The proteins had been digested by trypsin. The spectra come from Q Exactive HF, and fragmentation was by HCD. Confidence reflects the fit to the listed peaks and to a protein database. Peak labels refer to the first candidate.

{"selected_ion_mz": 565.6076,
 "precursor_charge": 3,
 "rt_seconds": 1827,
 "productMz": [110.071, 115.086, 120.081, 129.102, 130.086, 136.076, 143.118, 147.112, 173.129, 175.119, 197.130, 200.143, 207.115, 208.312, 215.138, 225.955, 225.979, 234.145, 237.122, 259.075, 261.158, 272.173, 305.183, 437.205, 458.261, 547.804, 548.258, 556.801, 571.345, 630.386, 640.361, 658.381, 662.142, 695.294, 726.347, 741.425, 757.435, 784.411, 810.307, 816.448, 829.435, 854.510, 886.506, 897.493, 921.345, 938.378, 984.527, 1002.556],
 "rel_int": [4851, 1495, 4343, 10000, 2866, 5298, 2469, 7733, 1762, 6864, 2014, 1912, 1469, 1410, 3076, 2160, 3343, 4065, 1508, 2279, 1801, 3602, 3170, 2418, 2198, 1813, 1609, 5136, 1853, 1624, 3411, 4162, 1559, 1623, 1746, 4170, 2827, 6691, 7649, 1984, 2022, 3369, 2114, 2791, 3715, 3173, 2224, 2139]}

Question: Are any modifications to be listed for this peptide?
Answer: Negative.

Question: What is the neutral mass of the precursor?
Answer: A neutral mass of 1693.801 Da follows from (m/z − 1.00728) × 3.

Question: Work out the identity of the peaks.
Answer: 175.119 -> y1, 437.205 -> y3, 695.294 -> y5, 810.307 -> y6, 938.378 -> y7, 458.261 -> b4, 571.345 -> b5, 658.381 -> b6, 757.435 -> b7, 921.345 -> y7-NH3, 640.361 -> b6-H2O, 630.386 -> a6

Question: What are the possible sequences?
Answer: KLTDLSVQDEEMMR - 0.99

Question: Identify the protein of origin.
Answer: Mitochondrial import inner membrane translocase subunit (timm10, A0A2U9BQ73), residues 68 to 81; the same sequence is also encoded elsewhere (other genes: 1).

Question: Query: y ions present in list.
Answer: y1, y3, y5, y6 and y7.

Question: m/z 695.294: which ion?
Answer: mz=695.294; ion=y5; description=the last 5 residues (EEMMR), charge 1+

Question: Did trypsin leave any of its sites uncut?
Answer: 1 found, after K1.